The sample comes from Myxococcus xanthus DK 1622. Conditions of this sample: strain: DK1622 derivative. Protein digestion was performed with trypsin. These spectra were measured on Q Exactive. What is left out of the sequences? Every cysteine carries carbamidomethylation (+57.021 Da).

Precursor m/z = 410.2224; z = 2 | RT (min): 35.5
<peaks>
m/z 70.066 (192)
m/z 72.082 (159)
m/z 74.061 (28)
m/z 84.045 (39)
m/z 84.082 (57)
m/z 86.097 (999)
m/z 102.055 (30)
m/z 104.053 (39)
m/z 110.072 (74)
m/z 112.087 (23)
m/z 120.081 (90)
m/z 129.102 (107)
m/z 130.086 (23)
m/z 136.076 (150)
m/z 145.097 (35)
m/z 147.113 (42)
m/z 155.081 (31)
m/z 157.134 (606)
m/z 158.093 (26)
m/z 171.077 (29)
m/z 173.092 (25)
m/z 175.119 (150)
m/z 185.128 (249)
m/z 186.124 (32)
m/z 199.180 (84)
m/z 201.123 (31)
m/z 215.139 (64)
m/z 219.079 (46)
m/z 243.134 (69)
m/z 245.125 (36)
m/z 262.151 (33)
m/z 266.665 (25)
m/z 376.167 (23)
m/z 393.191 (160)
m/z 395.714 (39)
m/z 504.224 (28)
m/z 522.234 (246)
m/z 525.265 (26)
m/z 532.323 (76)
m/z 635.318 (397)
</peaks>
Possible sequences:
- ALLEMSR (0.99)
PTMs: none; Theoretical neutral mass: 818.4320 Da; Error: -2.2 ppm; Matched intensity: 71%; Backbone bonds with an ion: 5 of 6; Taxon: Myxococcus xanthus; Observed mass: 818.430 Da; Order taken from the database: A1-L2
Annotated peaks: 86.097 immonium L/I; 157.134 a_2; 635.318 y_5; 185.128 b_2; 522.234 y_4; 393.191 y_3; 175.119 y_1; 243.134 int(LE); 215.139 int(LE-CO); 219.079 int(MS); 84.045 immonium E-H2O; 104.053 immonium M; 245.125 y_2-NH3; 262.151 y_2; 102.055 immonium E; 504.224 y_4-H2O; 158.093 y_1-NH3; 376.167 y_3-NH3; 112.087 immonium R-NH3